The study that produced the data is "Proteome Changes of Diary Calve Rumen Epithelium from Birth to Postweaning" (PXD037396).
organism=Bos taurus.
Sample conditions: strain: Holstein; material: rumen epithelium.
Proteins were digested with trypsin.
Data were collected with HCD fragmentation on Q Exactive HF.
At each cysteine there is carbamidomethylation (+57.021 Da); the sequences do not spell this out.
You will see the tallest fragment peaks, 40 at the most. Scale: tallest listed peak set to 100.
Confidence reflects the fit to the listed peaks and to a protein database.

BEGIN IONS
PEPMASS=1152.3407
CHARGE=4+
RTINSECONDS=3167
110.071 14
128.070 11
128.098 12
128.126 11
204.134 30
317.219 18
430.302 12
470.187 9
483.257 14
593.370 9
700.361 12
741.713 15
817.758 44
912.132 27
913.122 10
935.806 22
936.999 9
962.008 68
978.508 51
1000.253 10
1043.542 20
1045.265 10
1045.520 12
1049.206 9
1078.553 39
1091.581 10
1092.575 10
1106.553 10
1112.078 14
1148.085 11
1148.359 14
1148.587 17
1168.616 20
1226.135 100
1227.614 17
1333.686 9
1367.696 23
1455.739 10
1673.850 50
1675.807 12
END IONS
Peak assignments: {"110.071": "imm(H)", "204.134": "y2", "317.219": "y3", "430.302": "y4", "470.187": "internal PDQE", "483.257": "internal PADAK", "593.370": "y5", "741.713": "b19^3", "817.758": "b21^3", "912.132": "b24^3", "935.806": "b25^3", "936.999": "y16^2", "962.008": "b17^2", "978.508": "b26^3", "1043.542": "b18^2", "1049.206": "b28^3", "1078.553": "y19^2", "1091.581": "y9", "1092.575": "y9 isotope", "1112.078": "b19^2", "1148.085": "precursor-17^4", "1168.616": "b20^2", "1226.135": "b21^2", "1333.686": "y11", "1367.696": "b12", "1673.850": "y14", "1675.807": "y29-17^2"}
Match: RLSGILECGRPQEVLVDYHIDPADAKPDQEITFSYYLIGK
Match probability: 90%
Mods: only the fixed ones
Elemental formula: C207H321N53O64S
Theoretical neutral mass: 4605.3214 Da
Share of listed intensity explained: 81%
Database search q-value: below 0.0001
Protein's organism: Bos taurus
Precursor neutral mass: 4605.334 Da
Residues whose order the peaks leave open: R1-Q12, E13-D17, P22-D24, P27-D28, E30-I31, T32-Y35, G39-K40